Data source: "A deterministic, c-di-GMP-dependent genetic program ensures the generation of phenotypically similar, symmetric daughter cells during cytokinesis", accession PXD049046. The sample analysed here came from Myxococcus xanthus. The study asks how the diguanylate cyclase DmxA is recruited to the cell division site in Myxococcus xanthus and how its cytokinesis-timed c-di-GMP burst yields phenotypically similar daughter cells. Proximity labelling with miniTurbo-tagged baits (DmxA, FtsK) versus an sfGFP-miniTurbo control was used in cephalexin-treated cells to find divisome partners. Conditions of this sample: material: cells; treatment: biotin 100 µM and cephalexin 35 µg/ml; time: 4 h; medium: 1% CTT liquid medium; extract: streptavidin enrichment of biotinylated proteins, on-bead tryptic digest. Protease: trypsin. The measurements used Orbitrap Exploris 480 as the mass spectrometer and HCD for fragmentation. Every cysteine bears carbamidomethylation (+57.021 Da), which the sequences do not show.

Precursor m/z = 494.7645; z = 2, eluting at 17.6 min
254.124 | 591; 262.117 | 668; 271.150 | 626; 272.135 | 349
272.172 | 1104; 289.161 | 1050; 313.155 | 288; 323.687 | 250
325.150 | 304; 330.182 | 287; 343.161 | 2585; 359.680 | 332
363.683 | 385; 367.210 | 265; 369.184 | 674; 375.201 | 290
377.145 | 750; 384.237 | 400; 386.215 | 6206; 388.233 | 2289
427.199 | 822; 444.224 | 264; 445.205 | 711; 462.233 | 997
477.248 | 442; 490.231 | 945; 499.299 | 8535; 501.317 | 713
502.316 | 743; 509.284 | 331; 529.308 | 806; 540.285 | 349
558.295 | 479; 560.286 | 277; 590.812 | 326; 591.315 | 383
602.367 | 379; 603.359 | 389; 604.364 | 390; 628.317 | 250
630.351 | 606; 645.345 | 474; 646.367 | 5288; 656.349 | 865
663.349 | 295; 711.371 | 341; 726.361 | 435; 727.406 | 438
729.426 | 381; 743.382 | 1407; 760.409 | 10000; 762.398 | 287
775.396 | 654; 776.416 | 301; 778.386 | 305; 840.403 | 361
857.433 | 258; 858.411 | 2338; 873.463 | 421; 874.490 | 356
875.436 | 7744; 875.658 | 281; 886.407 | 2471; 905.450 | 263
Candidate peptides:
1. LDNFINRP, 99%
Modifications: none
Theoretical neutral mass: 987.5138 Da
Mass error: +0.7 ppm
Matched intensity: 69%
Order not fixed by the main ion series: none
Matched peaks: 272.172 y2, 386.215 y3, 499.299 y4, 646.367 y5, 323.687 y5^2, 760.409 y6, 875.436 y7, 343.161 b3, 490.231 b4, 873.463 b7, 369.184 y3-17, 743.382 y6-17, 857.433 y7-18, 858.411 y7-17, 325.150 b3-18, 462.233 a4, 262.117 internal NF, 271.150 internal NR, 375.201 internal NFI, 377.145 internal DNF, 384.237 internal INR